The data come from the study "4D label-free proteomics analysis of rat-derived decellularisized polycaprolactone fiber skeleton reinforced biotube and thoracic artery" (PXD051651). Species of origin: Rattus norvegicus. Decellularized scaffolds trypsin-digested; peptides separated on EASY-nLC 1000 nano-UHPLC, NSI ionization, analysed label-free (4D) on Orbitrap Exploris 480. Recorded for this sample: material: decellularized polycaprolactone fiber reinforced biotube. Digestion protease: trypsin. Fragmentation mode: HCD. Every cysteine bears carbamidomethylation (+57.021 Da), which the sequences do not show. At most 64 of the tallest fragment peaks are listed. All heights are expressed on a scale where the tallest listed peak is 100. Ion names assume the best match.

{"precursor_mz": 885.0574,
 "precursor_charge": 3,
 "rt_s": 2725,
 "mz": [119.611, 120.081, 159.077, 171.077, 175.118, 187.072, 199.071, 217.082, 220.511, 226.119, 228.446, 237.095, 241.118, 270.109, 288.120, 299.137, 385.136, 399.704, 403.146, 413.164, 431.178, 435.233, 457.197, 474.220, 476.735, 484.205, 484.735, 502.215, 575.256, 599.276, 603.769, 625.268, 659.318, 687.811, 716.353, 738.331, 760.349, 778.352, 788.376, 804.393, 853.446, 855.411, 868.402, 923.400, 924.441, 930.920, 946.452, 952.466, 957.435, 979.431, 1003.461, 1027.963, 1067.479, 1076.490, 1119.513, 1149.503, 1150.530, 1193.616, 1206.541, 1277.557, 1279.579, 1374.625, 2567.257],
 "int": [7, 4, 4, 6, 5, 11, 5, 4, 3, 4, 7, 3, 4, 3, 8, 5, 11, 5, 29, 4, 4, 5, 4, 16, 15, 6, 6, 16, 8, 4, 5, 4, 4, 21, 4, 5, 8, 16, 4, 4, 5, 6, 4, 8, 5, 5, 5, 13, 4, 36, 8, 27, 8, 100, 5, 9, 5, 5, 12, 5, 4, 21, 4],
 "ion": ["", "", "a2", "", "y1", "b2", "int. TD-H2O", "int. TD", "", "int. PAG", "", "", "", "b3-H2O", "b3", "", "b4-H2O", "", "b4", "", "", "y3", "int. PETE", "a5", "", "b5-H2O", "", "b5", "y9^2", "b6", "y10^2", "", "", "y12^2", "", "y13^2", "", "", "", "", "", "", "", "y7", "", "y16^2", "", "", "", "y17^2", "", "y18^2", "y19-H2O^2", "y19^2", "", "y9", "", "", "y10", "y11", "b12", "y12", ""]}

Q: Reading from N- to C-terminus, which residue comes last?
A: Arginine, i.e. R.

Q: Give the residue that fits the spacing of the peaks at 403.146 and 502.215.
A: Gap 99.069: valine (V), residue mass 99.068.

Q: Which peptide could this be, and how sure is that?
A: DATDVPPPPCQTPAGPETEEEPYR [90%]

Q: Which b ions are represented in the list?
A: b2, b3, b4, b5, b6 and b12.